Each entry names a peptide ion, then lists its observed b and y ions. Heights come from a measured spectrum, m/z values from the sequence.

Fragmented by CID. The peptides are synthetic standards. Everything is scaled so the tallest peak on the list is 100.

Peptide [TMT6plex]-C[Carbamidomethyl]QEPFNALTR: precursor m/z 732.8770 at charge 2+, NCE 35
276.17	3	y2
389.25	4	y3
390.20	15	b1
460.29	5	y4
474.25	3	y8^2
518.26	22	b2
538.28	3	y9^2
574.33	8	y5
647.30	99	b3
721.40	4	y6
744.35	1	b4
818.45	100	y7
891.42	18	b5
947.49	18	y8
1005.47	14	b6
1075.55	26	y9
1076.50	29	b7
1189.59	15	b8
1290.64	21	b9

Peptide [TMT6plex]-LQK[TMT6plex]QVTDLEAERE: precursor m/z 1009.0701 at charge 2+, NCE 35
304.16	3	y2
343.25	2	b1
433.20	1	y3
471.31	4	b2
504.24	17	y4
578.88	2	b6^2
633.28	4	y5
636.39	18	b7^2
692.93	5	b8^2
746.37	100	y6
757.45	15	b9^2
773.92	4	y11^2
792.97	5	b10^2
828.57	13	b3
837.95	3	y12^2
857.49	6	b11^2
861.39	7	y7
935.54	31	b12^2
956.63	14	b4
962.44	11	y8
1055.70	8	b5
1061.51	6	y9
1156.75	5	b6
1189.57	4	y10
1271.77	87	b7
1384.86	5	b8
1513.90	14	b9
1546.83	4	y11
1584.94	2	b10
1674.89	2	y12
1713.98	5	b11

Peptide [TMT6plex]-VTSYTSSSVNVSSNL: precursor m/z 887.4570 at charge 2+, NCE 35
329.24	4	b1
333.18	6	y3
420.21	36	y4
430.29	4	b2
517.32	7	b3
519.28	8	y5
633.32	43	y6
680.38	29	b4
732.39	10	y7
781.43	31	b5
819.42	89	y8
868.46	39	b6
906.45	11	y9
955.49	31	b7
993.48	14	y10
1042.53	15	b8
1094.53	11	y11
1141.59	94	b9
1255.64	21	b10
1257.60	4	y12
1344.63	3	y13
1354.71	100	b11
1441.74	15	b12
1445.68	4	y14
1528.77	8	b13

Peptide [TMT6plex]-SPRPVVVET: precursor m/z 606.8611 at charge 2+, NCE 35
249.11	2	y2
317.20	9	b1
348.18	1	y3
383.74	4	b5^2
433.28	16	b6^2
482.81	40	b7^2
547.33	100	b8^2
570.36	9	b3
643.37	3	y6
766.48	2	b5
865.55	10	b6
896.52	19	y8
964.61	12	b7
1093.66	4	b8

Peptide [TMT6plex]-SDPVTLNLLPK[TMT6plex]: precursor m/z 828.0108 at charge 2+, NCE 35
317.20	8	b1
376.28	14	y1
432.23	77	b2
473.33	100	y2
529.28	3	b3
563.87	2	y8^2
586.41	16	y3
612.40	1	y9^2
628.35	11	b4
669.91	6	y10^2
699.50	9	y4
729.40	6	b5
813.54	17	y5
842.48	6	b6
926.62	8	y6
956.53	14	b7
1027.67	9	y7
1069.61	29	b8
1126.74	2	y8
1182.69	55	b9
1223.79	60	y9
1279.75	2	b10
1338.82	3	y10

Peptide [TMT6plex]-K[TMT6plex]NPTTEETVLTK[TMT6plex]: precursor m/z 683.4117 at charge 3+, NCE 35
294.22	4	b1^2
351.24	8	b2^2
376.28	30	y1
399.77	5	b3^2
450.29	14	b4^2
477.32	64	y2
500.81	16	b5^2
565.33	40	b6^2
587.43	5	b1
590.41	75	y3
625.86	1	y9^2
629.86	100	b7^2
689.48	18	y4
701.47	8	b2
729.91	52	b9^2
731.40	1	y11^2
786.46	72	b10^2
790.52	20	y5
836.98	20	b11^2
899.57	1	b4
919.57	12	y6
1000.62	1	b5
1048.61	6	y7
1149.66	6	y8
1258.70	2	b7
1347.76	4	y10
1359.75	1	b8
1461.80	1	y11

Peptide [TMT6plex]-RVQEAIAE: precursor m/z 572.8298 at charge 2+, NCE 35
219.10	8	y2
332.18	2	y3
371.72	14	b4^2
386.27	4	b1
403.22	1	y4
407.24	48	b5^2
463.78	90	b6^2
485.34	12	b2
499.30	100	b7^2
532.26	2	y5
613.40	2	b3
742.44	4	b4
813.48	14	b5
926.56	20	b6
997.60	6	b7

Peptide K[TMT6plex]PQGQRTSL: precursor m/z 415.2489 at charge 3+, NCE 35
132.10	3	y1
219.13	5	y2
292.19	8	b3^2
302.67	20	y5^2
320.18	11	y3
331.19	7	y6^2
384.73	11	b5^2
395.21	43	y7^2
443.74	52	y8^2
455.32	100	b2
462.78	10	b6^2
476.28	8	y4
513.31	11	b7^2
556.82	45	b8^2
583.38	3	b3
604.34	8	y5
640.40	12	b4
661.36	34	y6
789.42	12	y7

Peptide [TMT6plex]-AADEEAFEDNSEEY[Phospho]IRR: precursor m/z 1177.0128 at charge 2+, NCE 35
372.24	4	b2
444.30	1	y3
487.27	71	b3
616.31	13	b4
687.33	7	y4
745.36	23	b5
816.39	21	b6
933.88	4	y14^2
945.42	2	y6
963.46	13	b7
991.39	2	y15^2
1026.91	6	y16^2
1032.45	11	y7
1089.96	13	b16^2
1092.50	29	b8
1146.49	70	y8
1207.53	100	b9
1261.52	14	y9
1321.57	7	b10
1390.56	6	y10
1408.61	2	b11
1537.65	12	b12
1608.67	6	y12
1666.69	7	b13
1737.71	2	y13
1866.75	11	y14
1909.72	1	b14

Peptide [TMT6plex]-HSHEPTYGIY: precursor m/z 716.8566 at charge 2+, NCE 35
352.19	1	y3
367.23	3	b1
409.21	2	b5^2
454.26	3	b2
459.74	3	b6^2
515.25	3	y4
533.75	2	y9^2
541.27	11	b7^2
569.78	100	b8^2
591.32	10	b3
616.30	1	y5
626.32	72	b9^2
720.36	8	b4
842.39	2	y7
918.46	3	b6
1066.48	3	y9
1081.53	1	b7
1138.55	2	b8

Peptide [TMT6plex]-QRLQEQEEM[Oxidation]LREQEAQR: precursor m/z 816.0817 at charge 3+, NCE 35
374.21	50	y3
653.31	50	y10^2
781.86	50	y12^2
1037.02	100	b14^2
1136.56	100	b16^2